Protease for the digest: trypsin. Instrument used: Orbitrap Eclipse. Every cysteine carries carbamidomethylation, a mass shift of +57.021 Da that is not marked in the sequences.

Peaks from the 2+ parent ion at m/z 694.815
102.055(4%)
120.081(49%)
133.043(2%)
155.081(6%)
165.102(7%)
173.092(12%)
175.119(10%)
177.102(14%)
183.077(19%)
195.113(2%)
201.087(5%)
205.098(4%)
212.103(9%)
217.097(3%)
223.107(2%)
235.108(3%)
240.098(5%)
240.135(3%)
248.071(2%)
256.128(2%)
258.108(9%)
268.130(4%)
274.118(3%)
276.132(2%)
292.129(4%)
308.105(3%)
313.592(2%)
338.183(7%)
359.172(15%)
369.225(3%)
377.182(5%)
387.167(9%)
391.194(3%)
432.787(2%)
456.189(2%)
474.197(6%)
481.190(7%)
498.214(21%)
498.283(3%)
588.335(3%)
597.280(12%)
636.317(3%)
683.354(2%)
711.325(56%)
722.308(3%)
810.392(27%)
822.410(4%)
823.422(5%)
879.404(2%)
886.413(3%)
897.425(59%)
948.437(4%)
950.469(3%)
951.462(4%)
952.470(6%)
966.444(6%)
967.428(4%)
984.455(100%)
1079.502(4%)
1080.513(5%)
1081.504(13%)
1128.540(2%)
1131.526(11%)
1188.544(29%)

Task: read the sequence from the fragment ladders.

A precursor at m/z 694.815 with charge 2+ means a neutral mass of 1387.615 Da.

y series, C-terminal residue first, counted from water plus a proton (19.018):
y1 175.119: +156.101 = R
y2 338.183: +163.064 = Y
y3 498.214: +160.031 = C(+57.02)
y4 597.280: +99.066 = V
y5 711.325: +114.045 = N
y6 810.392: +99.067 = V
y7 897.425: +87.033 = S
y8 984.455: +87.030 = S
y9 1131.526: +147.071 = F
y10 1188.544: +57.018 = G
Delta mass, final y ion to intact peptide (MH+): 200.08 = a gap that may be A + E (this step gives no order)

We read the b series from the N-terminus, starting from a proton (1.007):
b2 201.087: +200.080 = a gap that may be A + E (this step gives no order)
b3 258.108: +57.021 = G

These steps get as far as (200.080 Da)GFSSVNVCYR, leaving the gaps open.

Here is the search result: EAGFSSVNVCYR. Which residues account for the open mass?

200.080 Da is EA, whose residues add up to 200.080.
The peptide's calculated mass is 1387.619 Da.

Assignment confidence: confident, 99%
Fragment ions:
mz,ion
102.055,a1
120.081,immonium F
133.043,immonium C(cam)
173.092,a2
175.119,y1
177.102,internal-GF-CO
183.077,b2-H2O
201.087,b2
205.098,internal-GF
217.097,internal-FS-H2O
235.108,internal-FS
240.098,b3-H2O
258.108,b3
274.118,internal-GFS-H2O
276.132,internal-AGF
292.129,internal-GFS
338.183,y2
387.167,b4-H2O
474.197,b5-H2O
481.190,y3-NH3
498.214,y3
597.280,y4
711.325,y5
810.392,y6
897.425,y7
966.444,y8-H2O
967.428,y8-NH3
984.455,y8
1131.526,y9
1188.544,y10